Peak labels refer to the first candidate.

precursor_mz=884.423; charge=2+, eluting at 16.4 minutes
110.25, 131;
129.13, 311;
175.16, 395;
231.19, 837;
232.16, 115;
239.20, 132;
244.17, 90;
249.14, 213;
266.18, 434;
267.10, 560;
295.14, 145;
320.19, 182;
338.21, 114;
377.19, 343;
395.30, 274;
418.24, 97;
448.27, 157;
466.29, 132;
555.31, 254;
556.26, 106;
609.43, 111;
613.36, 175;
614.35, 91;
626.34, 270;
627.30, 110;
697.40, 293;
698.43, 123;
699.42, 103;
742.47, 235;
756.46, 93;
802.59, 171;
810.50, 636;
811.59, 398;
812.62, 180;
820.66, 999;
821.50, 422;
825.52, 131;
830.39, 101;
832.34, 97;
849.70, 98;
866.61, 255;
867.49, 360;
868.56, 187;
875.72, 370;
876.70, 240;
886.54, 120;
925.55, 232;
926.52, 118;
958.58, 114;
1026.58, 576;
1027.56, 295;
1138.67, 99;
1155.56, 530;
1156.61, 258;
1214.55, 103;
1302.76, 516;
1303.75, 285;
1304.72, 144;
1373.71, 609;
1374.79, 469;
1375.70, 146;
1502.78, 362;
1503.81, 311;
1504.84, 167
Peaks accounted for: 820.66 y14++ | 810.50 y7 | 1373.71 y12 | 1026.58 y9 | 1155.56 y10 | 1302.76 y11 | 1374.79 y12 iso1 | 266.18 b2 | 811.59 y7 iso1 | 175.16 y1 | 875.72 precursor-H2O++ | 1502.78 y13 | 377.19 b3-H2O | 1503.81 y13 iso1 | 1027.56 y9 iso1 | 697.40 y6 | 1303.75 y11 iso1 | 395.30 b3 | 626.34 y5 | 1156.61 y10 iso1 | 555.31 y4 | 742.47 b6 | 925.55 y8 | 249.14 b2-NH3 | 613.36 b5 | 448.27 b4-H2O | 466.29 b4 | 110.25 Imm-H | 825.52 b7-H2O | 698.43 y6 iso1 | 926.52 y8 iso1 | 958.58 b8 | 609.43 y5-NH3 | 627.30 y5 iso1 | 556.26 y4 iso1 | 1138.67 y10-NH3 | 418.24 y3 | 614.35 b5 iso1
Call: KHEAFETDLAAHQDR
ID confidence: 0.99
Competing matches: -
Modified residues: none
Molecular formula: C75H114N24O26
Matched intensity: 67%
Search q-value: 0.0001
Organism: Exaiptasia diaphana
Residues the ladder does not order: Q13-D14

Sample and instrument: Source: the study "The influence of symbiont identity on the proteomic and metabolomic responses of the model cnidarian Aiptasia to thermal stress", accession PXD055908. Biological source: Exaiptasia diaphana. Recorded for this sample: material: host tissue fraction (symbionts removed). The proteins were cleaved with trypsin. These are HCD spectra acquired on Orbitrap Fusion Lumos. Fragment m/z values are accurate only to about 0.5.